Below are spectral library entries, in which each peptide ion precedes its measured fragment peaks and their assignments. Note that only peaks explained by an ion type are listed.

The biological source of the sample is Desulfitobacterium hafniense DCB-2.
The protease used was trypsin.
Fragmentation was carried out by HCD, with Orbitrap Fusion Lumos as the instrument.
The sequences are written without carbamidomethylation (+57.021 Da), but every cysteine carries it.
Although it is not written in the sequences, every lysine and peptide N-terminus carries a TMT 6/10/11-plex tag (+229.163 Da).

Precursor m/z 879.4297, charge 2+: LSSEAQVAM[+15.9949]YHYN
101.072 -- 2 "imm(Q)"
110.072 -- 52 "imm(H)"
136.077 -- 16 "imm(Y)"
200.105 -- 4 "int. AQ"
219.082 -- 2 "int. AM[+15.9949]"
230.172 -- 20 "whole tag"
273.137 -- 25 "int. YH-CO"
279.100 -- 2 "y2-NH3"
296.127 -- 4 "y2"
301.132 -- 29 "int. YH"
315.262 -- 8 "a1"
343.257 -- 10 "b1"
402.295 -- 2 "a2"
416.160 -- 3 "y3-NH3"
430.290 -- 8 "b2"
433.187 -- 12 "y3"
464.197 -- 3 "int. YHY"
489.328 -- 3 "a3"
517.323 -- 7 "b3"
596.251 -- 2 "y4"
618.371 -- 7 "a4"
628.356 -- 2 "b4-H2O"
646.366 -- 44 "b4"
689.409 -- 5 "a5"
717.404 -- 34 "b5"
817.468 -- 15 "a6"
827.453 -- 3 "b6-H2O"
845.463 -- 100 "b6"
916.537 -- 15 "a7"
926.522 -- 2 "b7-H2O"
944.532 -- 40 "b7"
987.576 -- 2 "a8"
998.544 -- 2 "b8-NH3"
1015.570 -- 45 "b8"
1098.608 -- 30 "b9-CH4SO"
1162.606 -- 8 "b9"
1261.670 -- 8 "b10-CH4SO"
1325.669 -- 2 "b10"
Certainty: confident, 99%